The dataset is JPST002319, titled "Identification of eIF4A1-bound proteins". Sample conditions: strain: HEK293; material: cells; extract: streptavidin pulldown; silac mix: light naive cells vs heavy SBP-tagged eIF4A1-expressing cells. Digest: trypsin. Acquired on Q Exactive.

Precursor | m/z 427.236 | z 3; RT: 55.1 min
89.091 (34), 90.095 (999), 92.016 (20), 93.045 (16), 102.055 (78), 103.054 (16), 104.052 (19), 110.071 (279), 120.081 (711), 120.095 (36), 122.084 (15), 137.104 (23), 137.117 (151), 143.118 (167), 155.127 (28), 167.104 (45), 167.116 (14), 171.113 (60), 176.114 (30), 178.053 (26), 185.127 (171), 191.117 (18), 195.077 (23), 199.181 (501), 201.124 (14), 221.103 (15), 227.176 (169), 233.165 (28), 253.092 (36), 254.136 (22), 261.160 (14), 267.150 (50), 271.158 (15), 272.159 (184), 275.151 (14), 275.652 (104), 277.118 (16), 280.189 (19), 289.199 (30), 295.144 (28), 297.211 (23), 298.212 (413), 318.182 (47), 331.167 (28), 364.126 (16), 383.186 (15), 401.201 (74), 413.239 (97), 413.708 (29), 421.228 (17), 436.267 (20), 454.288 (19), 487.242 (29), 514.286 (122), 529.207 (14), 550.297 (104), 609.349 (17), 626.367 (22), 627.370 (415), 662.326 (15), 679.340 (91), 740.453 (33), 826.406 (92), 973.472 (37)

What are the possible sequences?
K[Label:13C(6)15N(2)]GLFFEHDLR[Label:13C(6)15N(4)] (high)

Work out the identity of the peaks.
185.13 = y1, 298.21 = y2, 413.24 = y3, 550.30 = y4, 275.65 = y4++, 679.34 = y5, 826.41 = y6, 413.71 = y6++, 973.47 = y7, 487.24 = y7++, 454.29 = b4, 167.12 = y1-H2O, 331.17 = y5-H2O++, 421.23 = parent-H2O+++, 318.18 = GLF internal, 529.21 = FEHD internal, 102.06 = imm E, 110.07 = imm H, 120.08 = imm F